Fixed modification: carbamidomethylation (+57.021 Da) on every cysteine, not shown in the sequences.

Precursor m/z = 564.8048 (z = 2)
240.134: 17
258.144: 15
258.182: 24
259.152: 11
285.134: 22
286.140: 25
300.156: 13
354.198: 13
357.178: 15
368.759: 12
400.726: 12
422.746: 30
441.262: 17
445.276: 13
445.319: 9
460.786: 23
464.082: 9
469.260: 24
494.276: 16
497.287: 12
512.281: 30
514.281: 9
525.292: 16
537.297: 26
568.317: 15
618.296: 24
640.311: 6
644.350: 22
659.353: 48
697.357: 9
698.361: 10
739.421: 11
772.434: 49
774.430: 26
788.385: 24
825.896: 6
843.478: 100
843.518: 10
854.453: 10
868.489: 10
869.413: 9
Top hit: GDLAIFHVEK
Est. probability: 0.90
Alternative assignments: none
Mods: none
Formula: C52H81N13O15
Theoretical neutral mass: 1127.5975 Da
Intensity explained: 43%
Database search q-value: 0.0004
Source protein: DNA replication and repair protein RecF (recF, B8GXP9)
Protein positions: 279-288
Species: Caulobacter vibrioides
Neutral mass: 1127.595 Da
Peak annotations: y4 at 512.281, y5 at 659.353, y6 at 772.434, y7 at 843.478, b3 at 286.140, b4 at 357.178, y4-H2O at 494.276, a3 at 258.144, internal DLA at 300.156, internal AIFH at 469.260, internal IFHV at 497.287

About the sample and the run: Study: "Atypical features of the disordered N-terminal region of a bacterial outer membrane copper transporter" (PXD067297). Biological source: Caulobacter vibrioides NA1000. Digestion protease: trypsin. The peptides were measured on timsTOF Pro.